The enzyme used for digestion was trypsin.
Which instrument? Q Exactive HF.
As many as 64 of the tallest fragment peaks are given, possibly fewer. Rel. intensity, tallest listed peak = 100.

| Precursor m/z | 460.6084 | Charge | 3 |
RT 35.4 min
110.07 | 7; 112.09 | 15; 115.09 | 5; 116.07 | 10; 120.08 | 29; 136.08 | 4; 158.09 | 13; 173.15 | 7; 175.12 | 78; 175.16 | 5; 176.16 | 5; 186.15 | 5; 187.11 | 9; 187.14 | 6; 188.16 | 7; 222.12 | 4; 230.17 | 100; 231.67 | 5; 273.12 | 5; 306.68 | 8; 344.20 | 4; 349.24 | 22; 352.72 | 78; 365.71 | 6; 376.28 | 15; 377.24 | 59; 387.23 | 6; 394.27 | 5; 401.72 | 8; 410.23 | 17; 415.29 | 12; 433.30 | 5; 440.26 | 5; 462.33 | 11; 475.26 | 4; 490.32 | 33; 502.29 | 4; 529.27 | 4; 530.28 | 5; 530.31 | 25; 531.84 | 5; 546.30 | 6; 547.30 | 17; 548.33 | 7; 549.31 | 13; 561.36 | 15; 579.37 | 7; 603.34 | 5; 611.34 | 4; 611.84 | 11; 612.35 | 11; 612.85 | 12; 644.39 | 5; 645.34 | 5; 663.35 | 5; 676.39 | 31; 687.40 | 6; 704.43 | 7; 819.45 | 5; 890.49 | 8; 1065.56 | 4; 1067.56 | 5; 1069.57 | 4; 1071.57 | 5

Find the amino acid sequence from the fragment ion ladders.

Precursor: m/z 460.6084; charge: 3+; neutral mass: 1378.803 Da.

y ladder from the C-terminus, baseline water + proton = 19.018:
y1 175.12: +156.10 = R
y(n) 704.43: +529.31 = residues left unassigned
y(n) 819.45: +115.02 = D
y(n) 890.49: +71.04 = A
Interval from the last y ion to the full peptide (MH+): 489.32 = tentatively F + L/I, after taking off the terminal +229.16, order unknown

The b series is read from the N-terminus and starts from a proton (1.007):
b1 377.24: +376.23 = F with the terminal +229.16
b2 490.32: +113.08 = L/I
b3 561.36: +71.04 = A
b4 676.39: +115.03 = D

That gives (+229.16)-FLAD<gap 529.31>R; these steps do not settle the rest. Mass does not tell L from I, so L stands for either.

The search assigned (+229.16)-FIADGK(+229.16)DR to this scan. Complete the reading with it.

GK(+229.16)D accounts for the 529.31 gap (calc. 529.306).
Whole peptide: calculated 1378.797 Da, measured 1378.803.

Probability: 99%
Marked peaks: 112.09 R-NH3 immonium; 120.08 F immonium; 158.09 y1-NH3; 175.12 y1; 230.17 whole tag; 273.12 y2-NH3; 344.20 y4-NH3 2+; 349.24 a1; 352.72 y4 2+; 377.24 b1; 401.72 y5-NH3 2+; 410.23 y5 2+; 415.29 internal GK(+229.16); 462.33 a2; 490.32 b2; 502.29 y7 2+; 530.31 internal DGK(+229.16); 561.36 b3; 645.34 internal DGK(+229.16)D; 676.39 b4; 687.40 y4-NH3; 704.43 y4; 819.45 y5; 890.49 y6